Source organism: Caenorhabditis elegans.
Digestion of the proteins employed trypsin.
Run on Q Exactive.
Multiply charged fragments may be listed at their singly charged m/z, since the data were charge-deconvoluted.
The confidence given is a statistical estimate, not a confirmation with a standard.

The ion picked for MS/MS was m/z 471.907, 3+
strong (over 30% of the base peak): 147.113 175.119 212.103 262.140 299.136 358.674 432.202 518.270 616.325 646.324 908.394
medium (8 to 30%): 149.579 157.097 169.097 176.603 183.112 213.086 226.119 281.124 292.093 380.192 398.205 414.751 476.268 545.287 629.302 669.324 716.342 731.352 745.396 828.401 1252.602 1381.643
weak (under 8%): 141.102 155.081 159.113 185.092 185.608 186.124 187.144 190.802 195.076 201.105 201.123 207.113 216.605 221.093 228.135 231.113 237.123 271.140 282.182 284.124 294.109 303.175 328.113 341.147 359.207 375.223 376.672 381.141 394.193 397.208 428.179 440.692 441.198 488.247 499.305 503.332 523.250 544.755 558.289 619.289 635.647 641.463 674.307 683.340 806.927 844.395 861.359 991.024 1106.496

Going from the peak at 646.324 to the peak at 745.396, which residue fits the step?
Delta = 99.072; match: valine (V) (residue mass 99.068).

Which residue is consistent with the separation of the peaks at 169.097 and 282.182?
Here the gap is 113.085, a match for leucine or isoleucine (L/I) with its residue mass of 113.084.

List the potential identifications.
PAIDGSQVQNTQR
Estimated probability: 0.99

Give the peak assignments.
141.102 → a2
169.097 → b2
175.119 → y1
282.182 → b3
303.175 → y2
397.208 → b4
518.270 → y4
523.250 → b6-H2O
629.302 → y5-NH3
646.324 → y5
669.324 → b7
745.396 → y6

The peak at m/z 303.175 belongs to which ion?
m/z 303.175 represents y2, namely the last 2 residues (QR), charge 1+.

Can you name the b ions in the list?
b2, b3, b4 and b7.

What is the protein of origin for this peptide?
Acetyl-CoA carboxylase (pod-2, H2L0M0), residues 1865 to 1877.